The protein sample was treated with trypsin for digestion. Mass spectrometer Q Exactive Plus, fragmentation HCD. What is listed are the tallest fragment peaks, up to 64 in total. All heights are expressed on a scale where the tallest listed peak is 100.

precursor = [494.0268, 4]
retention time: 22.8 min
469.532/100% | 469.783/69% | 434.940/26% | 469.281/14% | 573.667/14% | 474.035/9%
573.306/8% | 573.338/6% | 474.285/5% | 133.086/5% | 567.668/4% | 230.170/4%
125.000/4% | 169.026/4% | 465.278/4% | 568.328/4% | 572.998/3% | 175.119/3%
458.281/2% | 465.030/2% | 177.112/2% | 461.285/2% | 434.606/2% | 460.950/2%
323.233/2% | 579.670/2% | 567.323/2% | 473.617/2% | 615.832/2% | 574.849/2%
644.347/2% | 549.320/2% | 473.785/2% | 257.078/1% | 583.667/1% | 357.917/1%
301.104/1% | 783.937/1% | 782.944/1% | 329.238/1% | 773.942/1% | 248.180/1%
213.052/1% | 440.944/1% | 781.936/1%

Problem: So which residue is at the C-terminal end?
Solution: Arginine (R).

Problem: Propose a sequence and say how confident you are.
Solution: [+229.1629]-VEDAC[+57.0215]K[+229.1629]S[+79.9663]LK[+229.1629]R - 99%

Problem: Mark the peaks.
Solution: 175.119 = y1; 230.170 = whole tag; 323.233 = y3++; 329.238 = b1; 458.281 = b2; 469.532 = prec-H3PO4++++; 469.783 = prec-H3PO4++++ M+1; 573.306 = b3; 615.832 = b7-H3PO4++; 644.347 = b4; 773.942 = y9-H3PO4++

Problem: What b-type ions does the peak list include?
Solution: b1, b2, b3 and b4.

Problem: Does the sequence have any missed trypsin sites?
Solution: 2 missed, following K6 and K9.